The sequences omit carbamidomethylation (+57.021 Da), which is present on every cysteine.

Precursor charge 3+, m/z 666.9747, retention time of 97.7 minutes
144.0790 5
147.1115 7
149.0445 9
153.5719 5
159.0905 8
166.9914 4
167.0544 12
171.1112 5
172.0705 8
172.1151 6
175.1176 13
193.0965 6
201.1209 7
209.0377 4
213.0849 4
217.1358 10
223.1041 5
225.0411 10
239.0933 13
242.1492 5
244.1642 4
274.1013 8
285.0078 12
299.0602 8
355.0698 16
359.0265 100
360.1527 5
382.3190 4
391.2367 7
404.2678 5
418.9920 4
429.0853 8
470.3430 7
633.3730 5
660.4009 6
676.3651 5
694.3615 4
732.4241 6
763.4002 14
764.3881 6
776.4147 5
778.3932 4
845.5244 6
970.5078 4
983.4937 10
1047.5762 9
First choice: MLDASSTFYGYSADVMLK (0.90)
Mods: none
Error: -4.6 ppm
Intensity explained: 14%
Cleavages seen: 6 of 17
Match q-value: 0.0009
Fragment annotation:
y1: 147.11
y3: 391.24
y6: 676.37
y7: 763.40
y9: 983.49
b3: 360.15
a2: 217.14

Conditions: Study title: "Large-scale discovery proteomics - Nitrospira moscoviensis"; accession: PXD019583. The sample analysed here came from Nitrospira moscoviensis. Conditions of this sample: run type: fraction series; strain: M-1; genome: NZ_CP011801.1; material: cells; medium: NOB mineral salts medium with nitrite; setting: membrane bioreactor, steady state; extract: soluble protein fraction, high pH reversed-phase fractionated; fraction: high pH fraction 8. Digestion enzyme: trypsin. The measurements were made on Q Exactive.